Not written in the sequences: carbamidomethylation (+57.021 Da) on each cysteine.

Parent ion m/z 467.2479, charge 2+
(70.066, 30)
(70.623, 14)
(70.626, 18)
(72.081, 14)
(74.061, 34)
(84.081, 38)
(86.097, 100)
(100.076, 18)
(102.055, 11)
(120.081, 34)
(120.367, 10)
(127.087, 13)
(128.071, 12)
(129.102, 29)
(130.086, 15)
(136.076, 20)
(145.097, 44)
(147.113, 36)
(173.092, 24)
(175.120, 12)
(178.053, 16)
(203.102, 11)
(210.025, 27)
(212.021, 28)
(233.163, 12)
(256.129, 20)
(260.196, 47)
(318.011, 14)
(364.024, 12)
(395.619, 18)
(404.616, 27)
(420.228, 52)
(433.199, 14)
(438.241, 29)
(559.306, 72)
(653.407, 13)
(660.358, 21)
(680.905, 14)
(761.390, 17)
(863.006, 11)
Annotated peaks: 147.11: y1 +K | 260.20: y2 +L | 559.31: y5 +PSN[Deamidated] | 660.36: y6 +T | 173.09: b2 +AT | 129.10: y1-H2O | 130.09: y1-NH3 | 256.13: b3-H2O | 145.10: a2 | 203.10: internal TT | 70.07: P immonium | 74.06: T immonium | 84.08: K-NH3 immonium | 86.10: L/I immonium
Candidates, best first:
#1 ATTTPSN[Deamidated]LK: 98%
Modified residues: deamidation on N7 | Theoretical neutral mass: 932.4815 Da | Matched intensity: 52% | Cleavages seen: 5 of 8 | Order taken from the database: A1-T2, P5-N7

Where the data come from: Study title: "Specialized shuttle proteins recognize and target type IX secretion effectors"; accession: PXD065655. The biological source of the sample is Flavobacterium johnsoniae. Protease: trypsin. The peptides were measured on Q Exactive Plus. The peak lists were processed by MaxQuant, which moves fragments of known charge to their 1+ m/z.